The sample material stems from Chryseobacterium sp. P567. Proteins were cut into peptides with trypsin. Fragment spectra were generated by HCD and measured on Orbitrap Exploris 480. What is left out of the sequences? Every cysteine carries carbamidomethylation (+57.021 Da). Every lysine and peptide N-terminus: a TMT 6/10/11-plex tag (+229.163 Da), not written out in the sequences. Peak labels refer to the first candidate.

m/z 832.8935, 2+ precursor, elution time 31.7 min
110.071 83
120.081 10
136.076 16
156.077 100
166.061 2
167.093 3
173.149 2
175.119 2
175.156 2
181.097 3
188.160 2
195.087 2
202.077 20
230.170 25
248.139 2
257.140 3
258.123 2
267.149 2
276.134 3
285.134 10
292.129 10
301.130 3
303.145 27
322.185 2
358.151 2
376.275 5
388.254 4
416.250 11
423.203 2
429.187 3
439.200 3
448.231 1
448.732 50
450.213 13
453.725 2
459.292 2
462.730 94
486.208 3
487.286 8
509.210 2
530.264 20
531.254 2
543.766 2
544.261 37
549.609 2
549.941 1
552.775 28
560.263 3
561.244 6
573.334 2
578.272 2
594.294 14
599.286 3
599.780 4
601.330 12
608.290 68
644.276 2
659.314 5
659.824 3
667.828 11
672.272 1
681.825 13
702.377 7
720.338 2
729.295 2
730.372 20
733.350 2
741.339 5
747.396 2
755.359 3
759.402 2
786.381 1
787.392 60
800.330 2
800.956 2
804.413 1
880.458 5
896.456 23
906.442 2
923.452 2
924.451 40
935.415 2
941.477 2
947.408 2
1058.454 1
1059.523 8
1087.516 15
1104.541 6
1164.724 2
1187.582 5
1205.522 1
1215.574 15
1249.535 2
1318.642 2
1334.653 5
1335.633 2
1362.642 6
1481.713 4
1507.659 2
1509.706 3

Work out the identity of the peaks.
110.071 imm. H; 120.081 imm. F; 136.076 imm. Y; 156.077 y1+; 167.093 internal GH-CO; 195.087 internal GH; 230.170 intact tag; 248.139 internal QF-CO; 276.134 internal QF; 285.134 y2-H2O+; 292.129 internal YQ; 301.130 internal HY; 303.145 y2+; 358.151 internal GHY; 388.254 a1+; 416.250 b1+; 423.203 internal QFF; 429.187 internal HYQ; 439.200 internal YQF; 450.213 y3+; 453.725 b6-H2O++; 459.292 a2+; 462.730 b6++; 486.208 internal GHYQ; 487.286 b2+; 544.261 b7++; 560.263 y4-H2O+; 561.244 y4-NH3+; 573.334 a3+; 578.272 y4+; 599.286 b8-H2O++; 599.780 b8-NH3++; 601.330 b3+; 608.290 b8++; 681.825 b9++; 702.377 a4+; 730.372 b4+; 741.339 y5+; 755.359 b10++; 759.402 a5+; 787.392 b5+; 896.456 a6+; 906.442 b6-H2O+; 924.451 b6+; 935.415 y7+; 1059.523 a7+; 1087.516 b7+; 1187.582 a8+; 1215.574 b8+; 1249.535 y10+; 1334.653 a9+; 1362.642 b9+; 1481.713 a10+; 1509.706 b10+

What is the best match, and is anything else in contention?
WANEGHYQFFH
Chance of being right: 0.99

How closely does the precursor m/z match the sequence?
The mass error is -0.6 ppm, as the calculated m/z is 832.8940.

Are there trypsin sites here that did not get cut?
Missed cleavages: none.

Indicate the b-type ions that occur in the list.
b1, b2, b3, b4, b5, b6, b7, b8, b9 and b10.